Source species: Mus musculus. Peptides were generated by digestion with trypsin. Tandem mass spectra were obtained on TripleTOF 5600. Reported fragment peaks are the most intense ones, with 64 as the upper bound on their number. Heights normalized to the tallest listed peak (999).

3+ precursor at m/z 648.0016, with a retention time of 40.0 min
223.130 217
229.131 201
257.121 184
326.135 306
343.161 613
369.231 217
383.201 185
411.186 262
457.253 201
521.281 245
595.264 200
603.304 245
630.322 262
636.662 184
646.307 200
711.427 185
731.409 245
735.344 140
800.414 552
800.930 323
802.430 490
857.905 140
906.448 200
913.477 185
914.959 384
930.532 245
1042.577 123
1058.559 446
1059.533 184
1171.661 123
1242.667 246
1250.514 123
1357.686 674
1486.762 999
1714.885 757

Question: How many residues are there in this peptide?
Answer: Residue count: 17.

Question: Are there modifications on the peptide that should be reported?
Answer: No reportable modification.

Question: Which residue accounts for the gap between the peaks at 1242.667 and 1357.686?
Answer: The spacing comes out at 115.019. That corresponds to aspartate (D), residue mass 115.027.

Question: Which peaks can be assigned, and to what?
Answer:
- y5, 603.30
- y6 +K, 731.41
- y7 +A, 802.43
- y9 +QQ, 1058.56
- y10 +L, 1171.66
- y11 +A, 1242.67
- y12 +D, 1357.69
- y13 +E, 1486.76
- y14++ +L, 800.41
- y15 +D, 1714.89
- y16++ +N, 914.96
- b3 +LND, 343.16
- y2-NH3, 229.13
- y8-NH3, 913.48
- y16-NH3++, 906.45
- b3-NH3, 326.14

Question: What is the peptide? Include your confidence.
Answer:
* LNDLEDALQQAKEDLAR 99%

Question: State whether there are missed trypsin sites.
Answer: Missed sites: 1, after K12.